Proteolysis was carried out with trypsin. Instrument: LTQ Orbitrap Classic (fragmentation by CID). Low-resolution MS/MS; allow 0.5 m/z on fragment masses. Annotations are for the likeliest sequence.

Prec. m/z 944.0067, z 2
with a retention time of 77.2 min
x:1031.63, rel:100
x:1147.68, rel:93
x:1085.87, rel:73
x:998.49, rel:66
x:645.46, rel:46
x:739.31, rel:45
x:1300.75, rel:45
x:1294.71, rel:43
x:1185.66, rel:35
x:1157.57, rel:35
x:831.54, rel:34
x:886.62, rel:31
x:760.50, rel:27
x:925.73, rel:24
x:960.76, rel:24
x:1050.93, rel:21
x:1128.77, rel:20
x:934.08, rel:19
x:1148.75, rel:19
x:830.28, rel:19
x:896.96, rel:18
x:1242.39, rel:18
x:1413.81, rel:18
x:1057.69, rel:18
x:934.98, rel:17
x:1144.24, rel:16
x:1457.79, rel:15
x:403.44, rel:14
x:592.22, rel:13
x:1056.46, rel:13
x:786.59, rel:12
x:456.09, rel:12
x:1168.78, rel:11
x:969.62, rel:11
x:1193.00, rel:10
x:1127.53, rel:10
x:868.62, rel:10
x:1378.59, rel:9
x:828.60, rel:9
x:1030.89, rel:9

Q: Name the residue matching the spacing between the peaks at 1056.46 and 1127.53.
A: Gap: 71.07 | Match: alanine (A) | Residue mass: 71.04

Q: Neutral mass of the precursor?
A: Applying (m/z − 1.00728) × 2 yields 1885.999 Da.

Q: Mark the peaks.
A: y4 (403.44), y6 (645.46), y7 (760.50), y8 (831.54), y10 (1057.69), y11 (1185.66), y12 (1300.75), y13 (1413.81), y15^2 (786.59), y17^2 (886.62), b10 (1056.46), b11 (1127.53), y11-NH3 (1168.78), b8 or y16^2 (830.28)

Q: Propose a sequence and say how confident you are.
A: DLSSAIDQLLADIEAGKK
How sure: 0.99